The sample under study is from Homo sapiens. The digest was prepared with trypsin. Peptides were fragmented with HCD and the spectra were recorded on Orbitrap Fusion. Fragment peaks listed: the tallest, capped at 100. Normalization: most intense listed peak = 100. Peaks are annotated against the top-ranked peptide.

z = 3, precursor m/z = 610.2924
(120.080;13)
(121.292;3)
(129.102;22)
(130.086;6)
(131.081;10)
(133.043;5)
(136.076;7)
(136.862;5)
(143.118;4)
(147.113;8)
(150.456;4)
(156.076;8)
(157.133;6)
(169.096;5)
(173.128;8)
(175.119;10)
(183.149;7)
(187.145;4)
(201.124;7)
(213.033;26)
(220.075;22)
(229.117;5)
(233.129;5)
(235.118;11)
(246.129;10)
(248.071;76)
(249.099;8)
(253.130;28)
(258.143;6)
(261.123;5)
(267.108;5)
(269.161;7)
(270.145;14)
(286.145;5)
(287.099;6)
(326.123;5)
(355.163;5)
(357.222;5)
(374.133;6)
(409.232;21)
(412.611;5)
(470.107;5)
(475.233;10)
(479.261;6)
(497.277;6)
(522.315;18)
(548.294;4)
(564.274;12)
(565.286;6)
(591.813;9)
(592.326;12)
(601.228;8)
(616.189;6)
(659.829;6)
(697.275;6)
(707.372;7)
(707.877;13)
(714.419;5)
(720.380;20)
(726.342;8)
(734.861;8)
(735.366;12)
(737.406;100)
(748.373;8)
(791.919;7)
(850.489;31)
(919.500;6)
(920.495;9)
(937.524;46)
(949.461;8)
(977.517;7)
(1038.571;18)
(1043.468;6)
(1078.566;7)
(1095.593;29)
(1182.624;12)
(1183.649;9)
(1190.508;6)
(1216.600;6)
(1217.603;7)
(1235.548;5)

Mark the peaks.
imm. C(cam)	133.043
y(1)	156.076
int(SI-CO)	173.128
int(SI)	201.124
a(2)	220.075
int(ID)	229.117
y(2)-H2O	235.118
b(2)	248.071
y(2)	253.130
int(DGN)	287.099
int(SLR)	357.222
int(DGNS)	374.133
y(3)	409.232
y(4)	522.315
y(10)++	548.294
y(11)++	591.813
y(5)-NH3	592.326
y(6)-NH3	720.380
y(14)-NH3++	726.342
y(14)++	734.861
y(14)++ isotope	735.366
y(6)	737.406
y(7)	850.489
y(8)-NH3	920.495
y(8)	937.524
y(9)	1038.571
y(10)-NH3	1078.566
y(10)	1095.593
y(11)	1182.624

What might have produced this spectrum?
SC(cam)IDGNSGTSIQSLRPH
Probability correct: 0.99

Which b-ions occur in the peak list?
b2.

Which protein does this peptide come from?
1-acylglycerol-3-phosphate O-acyltransferase ABHD5 (ABHD5, Q8WTS1), residues 298 to 314.

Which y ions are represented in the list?
y1, y2, y3, y4, y6, y7, y8, y9, y10, y11 and y14.

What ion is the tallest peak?
m/z 737.406 = y(6); the last 6 residues (QSLRPH), charge 1+.